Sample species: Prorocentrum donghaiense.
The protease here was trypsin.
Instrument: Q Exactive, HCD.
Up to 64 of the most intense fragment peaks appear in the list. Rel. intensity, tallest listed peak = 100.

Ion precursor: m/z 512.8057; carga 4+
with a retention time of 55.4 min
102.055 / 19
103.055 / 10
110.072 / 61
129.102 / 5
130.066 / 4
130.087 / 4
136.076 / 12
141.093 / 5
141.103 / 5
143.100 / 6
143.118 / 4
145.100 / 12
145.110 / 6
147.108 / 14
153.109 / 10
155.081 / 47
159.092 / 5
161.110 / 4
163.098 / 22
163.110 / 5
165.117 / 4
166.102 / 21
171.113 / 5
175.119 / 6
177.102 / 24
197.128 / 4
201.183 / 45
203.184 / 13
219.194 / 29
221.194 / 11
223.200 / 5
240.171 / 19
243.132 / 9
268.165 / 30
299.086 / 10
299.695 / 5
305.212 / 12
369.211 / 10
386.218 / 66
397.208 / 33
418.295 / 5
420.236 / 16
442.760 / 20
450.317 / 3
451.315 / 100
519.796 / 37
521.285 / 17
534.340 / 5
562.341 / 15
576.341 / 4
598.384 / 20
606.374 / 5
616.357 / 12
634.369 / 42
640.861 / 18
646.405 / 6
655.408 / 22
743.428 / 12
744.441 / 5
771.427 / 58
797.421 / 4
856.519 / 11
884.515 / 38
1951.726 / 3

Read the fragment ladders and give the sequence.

Precursor neutral mass is 2047.194 Da (m/z 512.8057, charge state 4+).

y ladder as read from the C-terminus, with water plus a proton (19.018) as the base:
y1 451.315: +432.297 = K(+304.21)
y2 598.384: +147.069 = F
y3 655.408: +57.024 = G
From the end of the y ladder to the whole peptide (MH+): 1392.79 = a gap, left open

From a start of one proton (1.007), the b ions read from the N-terminal end:
b1 420.236: +419.229 = D with the terminal +304.21
b2 521.285: +101.049 = T
b3 634.369: +113.084 = L/I
b4 771.427: +137.058 = H
b5 884.515: +113.088 = L/I

b 884.515 plus y 655.408 differs from the neutral mass plus two protons by 509.29 = a gap, left open

From these steps alone: (+304.21)-DTLHL[509.29 Da]GFK(+304.21). L = Leu or Ile.

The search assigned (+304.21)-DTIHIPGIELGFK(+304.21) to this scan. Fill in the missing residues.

The gap of 509.29 is PGIEL, calculated 509.285.
Peptide mass: 2047.193 Da (calculated).

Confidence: 99%
Ions assigned: 451.315 y1, 386.218 b4^2, 110.072 H immonium, 771.427 b4, 155.081 int(PG), 634.369 b3, 884.515 b5, 519.796 b7^2, 397.208 int(PGIE), 268.165 int(IPG), 655.408 y3, 442.760 b5^2, 598.384 y2, 102.055 E immonium, 640.861 b9^2, 521.285 b2, 420.236 b1, 616.357 b3-18, 743.428 a4, 305.212 intact tag, 856.519 a5, 243.132 int(IE), 299.695 y2^2, 606.374 a3, 171.113 int(GI), 143.118 int(GI-28), 576.341 b8^2